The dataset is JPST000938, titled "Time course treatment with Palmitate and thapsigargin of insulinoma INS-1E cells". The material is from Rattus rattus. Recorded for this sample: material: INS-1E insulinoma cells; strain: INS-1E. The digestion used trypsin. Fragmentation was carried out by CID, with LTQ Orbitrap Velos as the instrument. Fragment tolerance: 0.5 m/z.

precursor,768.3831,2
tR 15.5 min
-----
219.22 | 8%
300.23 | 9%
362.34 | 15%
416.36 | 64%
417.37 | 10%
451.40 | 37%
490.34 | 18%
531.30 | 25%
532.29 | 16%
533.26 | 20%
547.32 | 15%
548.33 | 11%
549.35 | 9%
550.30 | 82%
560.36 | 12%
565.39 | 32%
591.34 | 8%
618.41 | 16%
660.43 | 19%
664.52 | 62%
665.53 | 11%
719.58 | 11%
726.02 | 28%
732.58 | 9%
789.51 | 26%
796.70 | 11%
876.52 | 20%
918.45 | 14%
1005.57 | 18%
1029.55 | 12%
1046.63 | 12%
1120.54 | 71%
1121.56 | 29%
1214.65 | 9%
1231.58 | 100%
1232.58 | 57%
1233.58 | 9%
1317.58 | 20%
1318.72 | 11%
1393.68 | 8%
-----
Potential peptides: {"(+304.21)-GQQEEEDLQR": 0.99}
Monoisotopic mass: 1534.7530 Da
Precursor error: -0.9 ppm
Bond coverage: 7 of 9
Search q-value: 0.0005
Neutral mass: 1534.752 Da
Stretches of unproven order: L8-R10
Annotated peaks:
1120.54 → b7
416.36 → y3
1121.56 → b7 iso1
789.51 → y6
531.30 → y4
876.52 → b5
660.43 → y5
490.34 → b2
1005.57 → b6
618.41 → b3
362.34 → b1
918.45 → y7
1046.63 → y8
1029.55 → y8-NH3
719.58 → a4
417.37 → y3 iso1